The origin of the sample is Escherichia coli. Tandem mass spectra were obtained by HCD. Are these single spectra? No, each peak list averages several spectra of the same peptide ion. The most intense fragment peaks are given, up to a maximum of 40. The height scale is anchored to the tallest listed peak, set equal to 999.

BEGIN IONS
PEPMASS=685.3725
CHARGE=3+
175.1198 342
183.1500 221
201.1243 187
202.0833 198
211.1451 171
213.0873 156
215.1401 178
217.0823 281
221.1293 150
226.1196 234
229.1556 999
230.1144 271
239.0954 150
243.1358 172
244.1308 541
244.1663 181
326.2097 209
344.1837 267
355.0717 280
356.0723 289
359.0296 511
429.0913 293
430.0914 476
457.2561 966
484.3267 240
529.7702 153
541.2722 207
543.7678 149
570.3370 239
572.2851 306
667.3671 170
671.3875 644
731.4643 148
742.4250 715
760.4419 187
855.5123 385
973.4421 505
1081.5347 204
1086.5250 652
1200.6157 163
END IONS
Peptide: LADSHTQYGILLATLPQGR
Confidence: fairly high
Modifications: none
Elemental formula: C91H148N26O28
Theoretical neutral mass: 2053.0956 Da
Share of listed intensity explained: 36%
Taxon: Escherichia coli
Stretches of unproven order: L1-G9, P16-G18
Peaks accounted for:
  175.1198 y1+
  457.2561 y4+
  570.3370 y5+
  671.3875 y6+
  742.4250 y7+
  855.5123 y8+
  973.4421 b9+
  1086.5250 b10+
  543.7678 b10++